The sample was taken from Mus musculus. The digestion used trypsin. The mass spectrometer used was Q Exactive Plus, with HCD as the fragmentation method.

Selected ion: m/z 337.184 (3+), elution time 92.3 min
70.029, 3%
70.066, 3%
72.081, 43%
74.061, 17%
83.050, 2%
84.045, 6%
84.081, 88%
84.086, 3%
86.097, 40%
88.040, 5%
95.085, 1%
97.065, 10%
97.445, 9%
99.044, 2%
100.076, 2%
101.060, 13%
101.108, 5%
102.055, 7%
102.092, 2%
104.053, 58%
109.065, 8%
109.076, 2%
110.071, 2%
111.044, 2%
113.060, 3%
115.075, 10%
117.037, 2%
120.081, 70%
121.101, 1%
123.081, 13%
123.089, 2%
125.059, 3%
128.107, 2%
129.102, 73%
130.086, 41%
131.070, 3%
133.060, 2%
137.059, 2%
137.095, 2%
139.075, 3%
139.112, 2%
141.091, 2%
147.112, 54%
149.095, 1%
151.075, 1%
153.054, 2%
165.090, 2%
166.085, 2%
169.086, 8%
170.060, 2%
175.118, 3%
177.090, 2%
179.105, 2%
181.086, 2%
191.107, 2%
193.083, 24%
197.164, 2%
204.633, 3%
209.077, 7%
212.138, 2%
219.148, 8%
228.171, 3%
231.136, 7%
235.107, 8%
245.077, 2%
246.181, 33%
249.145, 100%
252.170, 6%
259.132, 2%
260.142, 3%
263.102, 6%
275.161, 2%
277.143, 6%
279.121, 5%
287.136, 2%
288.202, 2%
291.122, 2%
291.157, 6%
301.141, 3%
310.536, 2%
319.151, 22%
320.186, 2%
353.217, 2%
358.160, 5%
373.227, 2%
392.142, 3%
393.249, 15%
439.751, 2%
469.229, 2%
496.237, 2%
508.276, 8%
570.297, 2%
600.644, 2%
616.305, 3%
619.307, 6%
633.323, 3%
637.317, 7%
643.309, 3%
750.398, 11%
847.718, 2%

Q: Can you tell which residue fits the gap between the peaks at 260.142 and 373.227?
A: The gap comes to 113.085. The residue that fits is leucine or isoleucine (L/I), residue mass 113.084.

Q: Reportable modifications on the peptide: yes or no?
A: No modifications to list.

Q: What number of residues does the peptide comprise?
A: 8 residues in total.

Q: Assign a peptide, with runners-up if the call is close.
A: MKLEDFVK
ID confidence: 99%
Other candidates: none in contention

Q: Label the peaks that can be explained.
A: immonium V = 72.08, y1²⁺ = 74.06, immonium E-H2O = 84.05, immonium K-NH3 = 84.08, immonium L/I = 86.10, immonium D = 88.04, immonium K = 101.11, immonium E = 102.06, immonium M = 104.05, immonium F = 120.08, y1-H2O = 129.10, y1-NH3 = 130.09, y1 = 147.11, y2-H2O = 228.17, int DF-CO = 235.11, int ED = 245.08, y2 = 246.18, b2 = 260.14, int DF = 263.10, int LED = 358.16, b3 = 373.23, int EDF = 392.14, y3 = 393.25, y7²⁺ = 439.75, y4 = 508.28, y5-H2O = 619.31, y5 = 637.32, y6 = 750.40

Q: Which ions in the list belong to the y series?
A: y1, y2, y3, y4, y5, y6 and y7.